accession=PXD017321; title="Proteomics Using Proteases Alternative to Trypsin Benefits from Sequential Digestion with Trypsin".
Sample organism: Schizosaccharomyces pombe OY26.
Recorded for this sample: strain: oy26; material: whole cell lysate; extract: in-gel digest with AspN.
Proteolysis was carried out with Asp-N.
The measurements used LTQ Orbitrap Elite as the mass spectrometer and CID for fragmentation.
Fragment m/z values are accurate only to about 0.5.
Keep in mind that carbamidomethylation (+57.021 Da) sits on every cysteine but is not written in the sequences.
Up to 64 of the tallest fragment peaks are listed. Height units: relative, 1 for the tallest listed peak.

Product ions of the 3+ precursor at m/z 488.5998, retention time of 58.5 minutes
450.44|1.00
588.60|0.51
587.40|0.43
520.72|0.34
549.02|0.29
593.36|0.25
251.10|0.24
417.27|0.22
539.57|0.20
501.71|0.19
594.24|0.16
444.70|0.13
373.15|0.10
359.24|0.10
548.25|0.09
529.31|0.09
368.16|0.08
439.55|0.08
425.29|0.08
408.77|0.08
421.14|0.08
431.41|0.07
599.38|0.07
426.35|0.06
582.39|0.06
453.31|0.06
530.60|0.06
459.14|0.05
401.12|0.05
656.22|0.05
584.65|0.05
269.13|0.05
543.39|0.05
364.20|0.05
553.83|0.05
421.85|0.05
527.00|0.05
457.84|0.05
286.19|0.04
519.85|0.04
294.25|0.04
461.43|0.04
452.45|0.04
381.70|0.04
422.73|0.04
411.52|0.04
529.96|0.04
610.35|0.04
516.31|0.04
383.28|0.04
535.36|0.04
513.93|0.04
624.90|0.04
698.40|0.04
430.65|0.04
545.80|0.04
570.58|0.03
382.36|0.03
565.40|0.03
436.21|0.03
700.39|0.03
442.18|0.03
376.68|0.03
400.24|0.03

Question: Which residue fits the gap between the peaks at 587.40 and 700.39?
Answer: gap=112.99; residue=leucine or isoleucine (L/I); residue mass=113.08

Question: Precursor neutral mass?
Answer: Multiplying (m/z − 1.00728) by 3 gives a neutral mass of 1462.778 Da.

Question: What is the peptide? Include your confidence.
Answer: DYKKDNLVERLA
How sure: confident, 99%

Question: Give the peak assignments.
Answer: 359.24 [y3] | 587.40 [y5] | 700.39 [y6] | 529.31 [y9++] | 593.36 [y10++] | 450.44 [y11+++] | 535.36 [b4] | 439.55 [b7++] | 251.10 [a2]